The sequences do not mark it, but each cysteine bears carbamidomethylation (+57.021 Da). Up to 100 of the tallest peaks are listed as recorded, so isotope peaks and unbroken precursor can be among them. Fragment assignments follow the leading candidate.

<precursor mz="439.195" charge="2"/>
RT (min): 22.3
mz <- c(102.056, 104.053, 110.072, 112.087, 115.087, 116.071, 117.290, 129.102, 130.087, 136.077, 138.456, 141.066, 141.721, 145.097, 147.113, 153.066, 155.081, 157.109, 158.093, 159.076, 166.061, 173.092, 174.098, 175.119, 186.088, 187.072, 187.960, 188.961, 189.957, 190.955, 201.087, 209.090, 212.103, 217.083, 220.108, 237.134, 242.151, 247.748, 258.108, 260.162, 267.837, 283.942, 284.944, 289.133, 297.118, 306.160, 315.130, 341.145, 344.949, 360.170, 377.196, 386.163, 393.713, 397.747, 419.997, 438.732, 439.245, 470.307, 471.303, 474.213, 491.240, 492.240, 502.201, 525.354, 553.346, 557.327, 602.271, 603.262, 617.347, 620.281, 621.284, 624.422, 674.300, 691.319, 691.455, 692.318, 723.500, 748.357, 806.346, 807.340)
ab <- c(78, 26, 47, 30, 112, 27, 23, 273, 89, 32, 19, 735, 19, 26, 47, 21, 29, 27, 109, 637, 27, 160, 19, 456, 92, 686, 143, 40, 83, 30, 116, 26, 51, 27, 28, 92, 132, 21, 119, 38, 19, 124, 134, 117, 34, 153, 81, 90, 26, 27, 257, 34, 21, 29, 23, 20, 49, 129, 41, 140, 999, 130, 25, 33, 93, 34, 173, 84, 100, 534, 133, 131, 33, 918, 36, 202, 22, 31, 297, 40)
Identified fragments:
imm(E): 102.056
imm(M): 104.053
imm(R-NH3): 112.087
y1-H2O+: 157.109
y1-NH3+: 158.093
a2+: 159.076
internal AE-CO: 173.092
y1+: 175.119
internal NA: 186.088
b2+: 187.072
internal AE: 201.087
b3+: 258.108
y2-NH3+: 289.133
internal AEN-H2O: 297.118
y2+: 306.160
internal AEN: 315.130
y3-NH3+: 360.170
y3+: 377.196
y4-NH3+: 474.213
y4+: 491.240
y4+ M+1: 492.240
y5-H2O+: 602.271
y5-NH3+: 603.262
y5+: 620.281
y5+ M+1: 621.284
y6-NH3+: 674.300
y6+: 691.319
y6+ M+1: 692.318
y7+: 806.346
Peptide call: ADAENAMR
Assignment confidence: 0.99
Elemental formula: C33H56N12O14S; Theoretical neutral mass: 876.3760 Da; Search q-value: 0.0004

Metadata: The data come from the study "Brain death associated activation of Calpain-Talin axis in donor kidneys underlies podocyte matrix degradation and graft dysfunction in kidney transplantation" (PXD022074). Sample: Homo sapiens. Enzyme: trypsin. Instrument: Q Exactive HF.